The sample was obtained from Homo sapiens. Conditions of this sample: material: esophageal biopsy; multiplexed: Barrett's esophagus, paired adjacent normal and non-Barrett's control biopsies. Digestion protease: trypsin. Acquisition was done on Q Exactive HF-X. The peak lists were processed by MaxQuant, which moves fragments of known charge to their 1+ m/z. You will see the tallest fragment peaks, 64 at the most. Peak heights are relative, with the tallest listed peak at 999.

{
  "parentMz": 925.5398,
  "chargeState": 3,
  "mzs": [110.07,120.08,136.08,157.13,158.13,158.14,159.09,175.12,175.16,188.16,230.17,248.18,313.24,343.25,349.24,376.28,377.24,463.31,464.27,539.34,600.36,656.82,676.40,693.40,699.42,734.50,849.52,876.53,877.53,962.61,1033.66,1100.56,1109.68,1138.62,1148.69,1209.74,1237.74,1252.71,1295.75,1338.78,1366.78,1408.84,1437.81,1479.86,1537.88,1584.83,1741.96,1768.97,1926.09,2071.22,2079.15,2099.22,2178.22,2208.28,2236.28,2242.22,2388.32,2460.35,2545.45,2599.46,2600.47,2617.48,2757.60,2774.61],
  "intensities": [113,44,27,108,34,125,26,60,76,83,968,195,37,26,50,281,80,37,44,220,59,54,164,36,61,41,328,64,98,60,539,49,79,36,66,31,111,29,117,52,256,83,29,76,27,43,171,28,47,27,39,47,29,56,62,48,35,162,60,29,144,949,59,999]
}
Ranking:
#1 (tmt)-FK(tmt)DIFQEIFDK(tmt)HYK(tmt) (0.99)
Explained intensity: 64%; Bond coverage: 13 of 13; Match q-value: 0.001; Protein match: Isocitrate dehydrogenase [NADP], mitochondrial (IDH2, P48735); Precursor neutral mass: 2773.598 Da; Residues the ladder does not order: none
Peak assignments:
110.07: immonium H
120.08: immonium F
136.08: immonium Y
230.17: cleaved tag
349.24: a(1)
376.28: y(1)
377.24: b(1)
539.34: y(2)
676.40: y(3)
734.50: b(2)
849.52: b(3)
962.61: b(4)
1033.66: y(4)
1109.68: b(5)
1148.69: y(5)
1209.74: a(6)
1237.74: b(6)
1295.75: y(6)
1338.78: a(7)
1366.78: b(7)
1408.84: y(7)
1479.86: b(8)
1537.88: y(8)
1741.96: b(10)
1926.09: y(11)
2071.22: a(11)
2099.22: b(11)
2208.28: a(12)
2236.28: b(12)
2774.61: p